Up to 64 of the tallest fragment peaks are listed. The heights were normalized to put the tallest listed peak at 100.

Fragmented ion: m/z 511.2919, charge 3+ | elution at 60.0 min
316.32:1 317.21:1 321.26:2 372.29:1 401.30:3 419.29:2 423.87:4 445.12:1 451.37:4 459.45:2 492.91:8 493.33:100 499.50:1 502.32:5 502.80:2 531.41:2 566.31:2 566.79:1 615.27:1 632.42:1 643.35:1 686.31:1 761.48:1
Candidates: {"[TMTpro]-LITEQELPER": 0.90}
Modified residues: a TMTpro tag on the N-terminus
Formula: C61[13C]7H115N15[15N]2O22
Precursor mass error: -2.6 ppm
Intensity explained: 3%
Backbone bonds with an ion: 2 of 9
Protein match: Dynamin-binding protein (DNMBP, Q6XZF7)
Protein positions: 595-604
Precursor neutral mass: 1530.854 Da
Peak identities: 401.30 is y3+; 643.35 is y5+

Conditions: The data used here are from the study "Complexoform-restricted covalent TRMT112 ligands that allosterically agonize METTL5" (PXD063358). In terms of species, the sample is from Homo sapiens. Sample conditions: strain: Ramos; material: cells; extract: streptavidin enrichment of probe-labelled proteins (protein-directed ABPP); method: TMT multiplex, MS3, Orbitrap; multiplexed conditions: DMSO or competitors FWG-1A, FWG-1B, FWG-2A, FWG-2B (50 µM, 3 h) followed by alkyne probes FWG-3A, FWG-3B, FWG-4A, FWG-4B (10 µM, 1 h); fraction: 05. enzyme=trypsin. Precursors were fragmented using CID. The fragment scans are low resolution (about ±0.5 m/z).